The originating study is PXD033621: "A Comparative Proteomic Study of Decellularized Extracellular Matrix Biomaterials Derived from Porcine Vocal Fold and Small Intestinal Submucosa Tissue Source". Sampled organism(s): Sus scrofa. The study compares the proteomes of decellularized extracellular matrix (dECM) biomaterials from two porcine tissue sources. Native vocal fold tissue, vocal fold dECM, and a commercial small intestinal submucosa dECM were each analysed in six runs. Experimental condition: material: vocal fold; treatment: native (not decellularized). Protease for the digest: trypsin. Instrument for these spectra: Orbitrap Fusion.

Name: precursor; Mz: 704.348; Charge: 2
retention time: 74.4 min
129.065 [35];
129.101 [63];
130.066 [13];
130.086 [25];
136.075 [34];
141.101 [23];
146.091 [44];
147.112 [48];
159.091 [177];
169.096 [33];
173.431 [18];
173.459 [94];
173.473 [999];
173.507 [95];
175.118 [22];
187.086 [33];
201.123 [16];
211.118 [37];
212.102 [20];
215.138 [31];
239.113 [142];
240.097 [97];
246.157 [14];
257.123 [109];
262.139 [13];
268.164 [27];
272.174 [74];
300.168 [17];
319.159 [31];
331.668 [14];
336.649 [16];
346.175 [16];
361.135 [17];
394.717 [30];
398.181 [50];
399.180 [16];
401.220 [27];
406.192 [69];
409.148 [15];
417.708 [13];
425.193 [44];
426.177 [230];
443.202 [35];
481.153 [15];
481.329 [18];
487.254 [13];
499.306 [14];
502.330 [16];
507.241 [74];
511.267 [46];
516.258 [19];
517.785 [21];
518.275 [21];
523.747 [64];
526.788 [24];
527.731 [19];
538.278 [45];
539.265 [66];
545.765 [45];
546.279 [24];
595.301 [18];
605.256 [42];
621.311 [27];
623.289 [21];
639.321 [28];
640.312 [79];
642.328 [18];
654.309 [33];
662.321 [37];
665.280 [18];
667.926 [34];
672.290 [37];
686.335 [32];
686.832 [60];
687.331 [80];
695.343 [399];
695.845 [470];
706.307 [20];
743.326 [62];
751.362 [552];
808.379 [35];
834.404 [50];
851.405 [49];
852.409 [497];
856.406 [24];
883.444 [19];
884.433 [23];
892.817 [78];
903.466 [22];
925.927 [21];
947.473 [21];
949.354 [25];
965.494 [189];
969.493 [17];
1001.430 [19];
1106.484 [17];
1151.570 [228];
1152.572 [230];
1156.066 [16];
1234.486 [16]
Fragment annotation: 751.362 -> y_7, 852.409 -> y_8, 695.845 -> p-H2O²⁺+i, 695.343 -> p-H2O²⁺, 1152.572 -> y_10+i, 426.177 -> b_3-NH3, 1151.570 -> y_10, 965.494 -> y_9, 159.091 -> imm. W, 239.113 -> b_2-H2O, 257.123 -> b_2, 240.097 -> b_2-NH3, 640.312 -> y_11²⁺, 272.174 -> internal WI-CO, 507.241 -> y_5, 406.192 -> y_4, 539.265 -> b_4-NH3, 129.101 -> y_1-H2O, 834.404 -> y_8-H2O, 147.112 -> y_1, 538.278 -> b_4-H2O, 425.193 -> b_3-H2O, 605.256 -> internal PFTSGD, 443.202 -> b_3, 654.309 -> y_6, 319.159 -> y_3, 215.138 -> internal IT, 639.321 -> b_5-H2O, 401.220 -> internal WIT, 130.086 -> y_1-NH3, 884.433 -> b_7-NH3, 947.473 -> y_9-H2O, 883.444 -> b_7-H2O, 361.135 -> internal TSGD, 300.168 -> internal WI, 346.175 -> internal TPF, 262.139 -> y_2, 417.708 -> y_8-H2O²⁺
Likeliest peptide: QQWITPFTSGDK
Posterior probability: 99%
Mods: none
Elemental formula: C64H94N16O20
Calculated mass: 1406.6830 Da
Explained intensity: 60%
Bonds covered: 11 of 11
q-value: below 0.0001